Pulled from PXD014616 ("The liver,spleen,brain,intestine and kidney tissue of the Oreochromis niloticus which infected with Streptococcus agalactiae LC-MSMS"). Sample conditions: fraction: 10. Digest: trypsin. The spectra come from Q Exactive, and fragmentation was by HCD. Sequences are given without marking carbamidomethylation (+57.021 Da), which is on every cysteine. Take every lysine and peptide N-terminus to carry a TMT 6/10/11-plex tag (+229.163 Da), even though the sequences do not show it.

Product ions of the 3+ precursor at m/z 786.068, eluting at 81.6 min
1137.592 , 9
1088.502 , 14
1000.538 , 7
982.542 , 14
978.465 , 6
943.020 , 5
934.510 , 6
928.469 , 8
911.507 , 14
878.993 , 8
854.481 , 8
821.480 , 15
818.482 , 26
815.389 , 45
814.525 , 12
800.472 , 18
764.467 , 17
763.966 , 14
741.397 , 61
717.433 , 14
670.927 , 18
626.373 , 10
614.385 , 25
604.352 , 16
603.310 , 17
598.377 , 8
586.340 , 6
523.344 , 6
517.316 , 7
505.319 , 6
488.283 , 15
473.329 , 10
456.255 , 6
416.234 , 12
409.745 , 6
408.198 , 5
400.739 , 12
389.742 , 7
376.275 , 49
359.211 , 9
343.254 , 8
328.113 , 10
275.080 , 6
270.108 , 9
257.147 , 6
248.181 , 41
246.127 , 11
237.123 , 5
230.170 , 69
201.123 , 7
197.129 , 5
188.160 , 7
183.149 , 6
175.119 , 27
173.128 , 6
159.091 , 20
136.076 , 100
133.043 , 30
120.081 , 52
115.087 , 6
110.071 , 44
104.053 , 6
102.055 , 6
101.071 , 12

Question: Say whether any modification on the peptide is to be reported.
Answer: No, there is none to report.

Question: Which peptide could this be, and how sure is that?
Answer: SLSSLTYSSLCIPDDIAER
ID confidence: 0.99

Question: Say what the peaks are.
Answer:
mz,ion
175.119,y_1
488.283,y_4
603.310,y_5
815.389,y_7
408.198,y_7²⁺
928.469,y_8
1088.502,y_9
517.316,b_3
604.352,b_4
717.433,b_5
818.482,b_6
586.340,b_4-H2O
800.472,b_6-H2O
1137.592,b_9-H2O
328.113,internal PDD
102.055,immonium E
133.043,immonium C(cam)
136.076,immonium Y
230.170,cleaved tag
Apparently also in the isolation window: EGPIDLGACNQDDWISAVRPVIEK (4+, m/z 785.92): y_1 376.275, b_2 416.234, y_2 505.319, b_4 626.373, b_5 741.397, y_5 814.525, b_6 854.481, b_7 911.507, b_8 982.542